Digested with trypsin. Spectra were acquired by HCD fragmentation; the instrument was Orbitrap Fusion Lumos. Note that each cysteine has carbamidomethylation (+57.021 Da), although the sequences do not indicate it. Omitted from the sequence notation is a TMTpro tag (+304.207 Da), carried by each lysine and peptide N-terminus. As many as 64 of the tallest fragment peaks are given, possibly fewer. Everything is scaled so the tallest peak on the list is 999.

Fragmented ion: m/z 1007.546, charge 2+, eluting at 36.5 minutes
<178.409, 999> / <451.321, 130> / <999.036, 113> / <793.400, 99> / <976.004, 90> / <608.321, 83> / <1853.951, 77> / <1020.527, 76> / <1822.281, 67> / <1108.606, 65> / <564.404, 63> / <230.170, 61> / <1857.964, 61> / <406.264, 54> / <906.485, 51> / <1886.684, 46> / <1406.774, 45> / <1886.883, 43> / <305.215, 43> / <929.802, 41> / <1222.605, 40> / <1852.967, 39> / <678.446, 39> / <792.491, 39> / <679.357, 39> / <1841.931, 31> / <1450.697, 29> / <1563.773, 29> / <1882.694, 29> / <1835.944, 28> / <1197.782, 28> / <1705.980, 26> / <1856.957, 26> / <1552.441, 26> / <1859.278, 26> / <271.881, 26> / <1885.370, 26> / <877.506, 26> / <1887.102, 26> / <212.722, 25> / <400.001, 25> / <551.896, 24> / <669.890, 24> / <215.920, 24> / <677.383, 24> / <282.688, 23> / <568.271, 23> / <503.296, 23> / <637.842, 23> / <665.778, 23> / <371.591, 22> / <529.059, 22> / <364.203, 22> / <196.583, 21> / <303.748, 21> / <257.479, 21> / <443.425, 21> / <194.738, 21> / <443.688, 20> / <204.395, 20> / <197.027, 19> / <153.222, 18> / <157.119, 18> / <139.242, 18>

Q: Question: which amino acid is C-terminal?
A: Residue: lysine (K).

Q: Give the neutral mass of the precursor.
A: First m/z − 1.00728, then × 2: 2013.077 Da.

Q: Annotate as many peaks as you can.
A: 451.321 y1, 999.036 parent-17(2+), 793.400 b5, 608.321 b3, 1020.527 b7, 1108.606 y6, 564.404 y2, 406.264 b1, 906.485 b6, 1406.774 y9, 305.215 intact tag, 1222.605 b8, 678.446 y3, 792.491 y4, 679.357 b4, 1450.697 b10, 1563.773 b11

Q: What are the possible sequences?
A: TSDANINW(ox)NNLK
Estimated probability: 90%